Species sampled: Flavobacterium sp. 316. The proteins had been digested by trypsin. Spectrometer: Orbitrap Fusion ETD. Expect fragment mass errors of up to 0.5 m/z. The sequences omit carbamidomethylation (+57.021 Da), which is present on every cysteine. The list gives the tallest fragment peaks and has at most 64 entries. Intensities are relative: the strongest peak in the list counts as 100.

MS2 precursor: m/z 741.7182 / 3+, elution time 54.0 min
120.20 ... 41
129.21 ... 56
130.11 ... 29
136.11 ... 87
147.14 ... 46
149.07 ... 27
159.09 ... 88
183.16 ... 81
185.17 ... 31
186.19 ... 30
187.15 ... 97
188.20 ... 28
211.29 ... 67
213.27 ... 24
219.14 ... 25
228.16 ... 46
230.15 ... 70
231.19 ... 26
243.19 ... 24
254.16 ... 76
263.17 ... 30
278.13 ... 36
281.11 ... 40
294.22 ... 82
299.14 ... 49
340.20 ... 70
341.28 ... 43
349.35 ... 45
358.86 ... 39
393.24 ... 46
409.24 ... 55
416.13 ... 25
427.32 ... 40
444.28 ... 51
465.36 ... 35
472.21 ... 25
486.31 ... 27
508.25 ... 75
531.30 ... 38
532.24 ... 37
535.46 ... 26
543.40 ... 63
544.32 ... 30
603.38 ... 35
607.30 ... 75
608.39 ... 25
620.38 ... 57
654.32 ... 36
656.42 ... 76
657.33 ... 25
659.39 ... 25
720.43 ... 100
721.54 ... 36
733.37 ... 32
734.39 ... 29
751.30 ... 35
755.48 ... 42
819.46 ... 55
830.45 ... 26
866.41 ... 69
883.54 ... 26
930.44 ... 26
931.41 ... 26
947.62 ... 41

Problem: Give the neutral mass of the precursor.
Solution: Neutral mass: 2222.133 Da; formula: (m/z − 1.00728) × 3.

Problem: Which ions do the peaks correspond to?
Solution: 147.14: y1+ +K; 294.22: y2+ +M[Oxidation]; 393.24: y3+ +V; 508.25: y4+ +D; 607.30: y5+ +V; 720.43: y6+ +L; 819.46: y7+ +V; 947.62: y8+ +Q; 159.09: b2+ +AS; 620.38: b6+; 751.30: b7+ +M; 930.44: y8-NH3+; 531.30: b5-H2O+; 733.37: b7-H2O+; 830.45: b8-H2O+; 136.11: imm. Y; 608.39: y5+ M+1; 721.54: y6+ M+1

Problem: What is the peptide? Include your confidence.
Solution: ASIYNAMPIESVQVLVDVM[Oxidation]K (0.99)

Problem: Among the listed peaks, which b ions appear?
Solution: b2, b6 and b7.

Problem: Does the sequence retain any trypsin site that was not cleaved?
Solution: No site was missed.

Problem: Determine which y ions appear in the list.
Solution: y1, y2, y3, y4, y5, y6, y7 and y8.

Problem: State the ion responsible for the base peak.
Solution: The ion observed at m/z 720.43 is y6+. It represents the last 6 residues (LVDVMK), charge 1+.